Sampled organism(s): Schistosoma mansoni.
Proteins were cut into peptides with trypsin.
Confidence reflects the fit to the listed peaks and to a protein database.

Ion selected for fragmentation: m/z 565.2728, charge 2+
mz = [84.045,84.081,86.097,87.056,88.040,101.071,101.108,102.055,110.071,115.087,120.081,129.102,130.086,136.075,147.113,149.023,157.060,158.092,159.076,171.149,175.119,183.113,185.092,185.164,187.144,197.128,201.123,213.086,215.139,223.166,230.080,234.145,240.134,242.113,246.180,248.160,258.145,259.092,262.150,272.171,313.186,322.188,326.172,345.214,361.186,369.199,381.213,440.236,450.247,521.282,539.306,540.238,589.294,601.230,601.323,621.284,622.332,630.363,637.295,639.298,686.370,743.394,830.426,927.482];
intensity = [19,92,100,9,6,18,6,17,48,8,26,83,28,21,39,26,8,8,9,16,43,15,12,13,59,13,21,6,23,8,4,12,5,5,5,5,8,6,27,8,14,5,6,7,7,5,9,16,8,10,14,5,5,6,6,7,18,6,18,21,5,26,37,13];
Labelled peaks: 88.04 Imm-D, 110.07 Imm-H, 120.08 Imm-F, 158.09 y1-NH3, 175.12 y1, 242.11 PSG internal, 369.20 y3, 440.24 y4, 539.31 y5, 686.37 y6, 743.39 y7, 830.43 y8, 927.48 y9
First choice: SDPSGFVAGHR (almost certain, 99%)
Modifications: none; Precursor error: -0.2 ppm; Protein match: Proteasome subunit alpha type-6 (A0A3Q0KVA6); Protein positions: 156-166; Organism: Schistosoma mansoni; Residues the ladder does not order: S1-D2, G9-H10